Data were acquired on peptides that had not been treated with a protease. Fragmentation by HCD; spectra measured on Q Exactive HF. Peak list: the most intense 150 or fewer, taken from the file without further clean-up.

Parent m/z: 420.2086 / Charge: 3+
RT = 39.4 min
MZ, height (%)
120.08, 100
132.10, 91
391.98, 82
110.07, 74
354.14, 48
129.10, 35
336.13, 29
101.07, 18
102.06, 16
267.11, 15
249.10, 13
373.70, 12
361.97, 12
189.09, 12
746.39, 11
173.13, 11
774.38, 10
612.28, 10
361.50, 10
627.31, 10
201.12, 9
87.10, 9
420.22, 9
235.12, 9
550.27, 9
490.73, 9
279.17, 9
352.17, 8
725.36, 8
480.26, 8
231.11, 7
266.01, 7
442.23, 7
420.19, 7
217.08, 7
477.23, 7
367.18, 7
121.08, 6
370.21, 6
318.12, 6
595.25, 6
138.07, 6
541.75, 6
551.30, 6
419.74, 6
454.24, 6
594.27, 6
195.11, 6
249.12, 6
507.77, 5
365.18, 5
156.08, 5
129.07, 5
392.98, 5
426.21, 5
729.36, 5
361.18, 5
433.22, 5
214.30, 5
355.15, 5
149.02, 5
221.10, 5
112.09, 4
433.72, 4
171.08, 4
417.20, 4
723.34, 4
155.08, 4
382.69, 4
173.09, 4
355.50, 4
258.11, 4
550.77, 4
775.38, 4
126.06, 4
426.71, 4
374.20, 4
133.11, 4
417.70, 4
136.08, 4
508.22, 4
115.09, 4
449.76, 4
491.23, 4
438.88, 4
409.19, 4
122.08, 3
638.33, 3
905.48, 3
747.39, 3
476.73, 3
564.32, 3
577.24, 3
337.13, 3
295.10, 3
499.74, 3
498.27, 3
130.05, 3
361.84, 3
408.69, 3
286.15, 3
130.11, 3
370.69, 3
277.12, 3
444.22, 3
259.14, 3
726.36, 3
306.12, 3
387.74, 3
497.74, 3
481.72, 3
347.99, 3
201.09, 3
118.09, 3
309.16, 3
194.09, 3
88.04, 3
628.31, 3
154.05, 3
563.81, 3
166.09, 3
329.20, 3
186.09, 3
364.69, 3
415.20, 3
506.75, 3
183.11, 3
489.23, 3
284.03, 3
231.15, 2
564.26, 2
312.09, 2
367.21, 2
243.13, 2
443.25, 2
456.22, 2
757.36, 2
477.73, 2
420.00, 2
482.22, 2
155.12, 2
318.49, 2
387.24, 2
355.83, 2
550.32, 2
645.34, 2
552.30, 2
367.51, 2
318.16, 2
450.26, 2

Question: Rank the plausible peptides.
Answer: SEHPGSKQEFL
Conf.: 99%
Lower-ranked matches: none

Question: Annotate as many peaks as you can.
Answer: y1 (132.10) | y2 (279.17) | y8 (905.48) | b2 (217.08) | b3 (354.14) | b5 (508.22) | b6 (595.25) | b7 (723.34) | b8++ (426.21) | b9++ (490.73) | b10++ (564.26) | b3-H2O (336.13) | b6-H2O (577.24) | b8-H2O++ (417.20) | b9-H2O++ (481.72) | b9-NH3++ (482.22) | a2 (189.09) | internal PG (155.08) | internal HP (235.12) | internal EH-H2O (249.10) | internal EF-CO (249.12) | internal QE (258.11) | internal EH (267.11) | internal EF (277.12) | internal PGSK (370.21) | internal PGSKQ (498.27) | internal PGSKQE (627.31) | Imm-Q (101.07) | Imm-E (102.06) | Imm-H (110.07) | Imm-F (120.08) | Imm-F isotope (121.08) | y1 isotope (133.11) | b3-H2O isotope (337.13) | b3 isotope (355.15) | b8-H2O++ isotope (417.70) | b8++ isotope (426.71) | b9++ isotope (491.23) | internal PGSKQE isotope (628.31)

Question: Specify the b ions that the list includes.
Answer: b2, b3, b5, b6, b7, b8, b9 and b10.